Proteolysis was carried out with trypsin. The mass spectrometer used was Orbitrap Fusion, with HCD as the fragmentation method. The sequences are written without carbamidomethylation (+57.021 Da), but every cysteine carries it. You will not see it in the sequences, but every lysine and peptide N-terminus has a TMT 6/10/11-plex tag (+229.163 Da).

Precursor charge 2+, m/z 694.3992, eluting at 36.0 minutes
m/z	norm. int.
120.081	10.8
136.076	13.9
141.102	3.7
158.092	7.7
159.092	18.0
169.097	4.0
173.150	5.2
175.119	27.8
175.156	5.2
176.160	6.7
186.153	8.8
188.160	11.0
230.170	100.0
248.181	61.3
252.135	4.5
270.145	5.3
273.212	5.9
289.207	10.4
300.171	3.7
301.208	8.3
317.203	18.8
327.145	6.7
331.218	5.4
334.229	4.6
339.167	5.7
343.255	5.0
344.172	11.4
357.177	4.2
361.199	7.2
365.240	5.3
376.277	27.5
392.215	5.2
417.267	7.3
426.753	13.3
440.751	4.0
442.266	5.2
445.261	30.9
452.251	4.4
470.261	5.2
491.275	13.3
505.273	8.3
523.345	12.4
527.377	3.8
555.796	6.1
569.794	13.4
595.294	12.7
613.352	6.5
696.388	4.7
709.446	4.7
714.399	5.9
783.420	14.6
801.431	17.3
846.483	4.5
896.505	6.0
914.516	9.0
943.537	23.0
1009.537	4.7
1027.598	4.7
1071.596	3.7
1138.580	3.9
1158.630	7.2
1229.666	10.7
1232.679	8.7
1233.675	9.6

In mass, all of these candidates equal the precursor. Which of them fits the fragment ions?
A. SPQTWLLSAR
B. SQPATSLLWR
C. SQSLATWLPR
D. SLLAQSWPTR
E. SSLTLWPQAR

The answer is B.

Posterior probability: 0.99
Fragment annotation:
230.170: tag ion
445.261: b2
175.119: y1
943.537: y8
317.203: b1
159.092: immonium W
801.431: b6
783.420: b6-18
344.172: y2-17
289.207: a1
914.516: b7
158.092: y1-17
417.267: a2
361.199: y2
613.352: b4
896.505: b7-18
714.399: b5
270.145: internal PAT
470.261: internal PATSL
1027.598: b8
696.388: b5-18
846.483: y7
252.135: internal PAT-18
357.177: internal PATS
1071.596: y9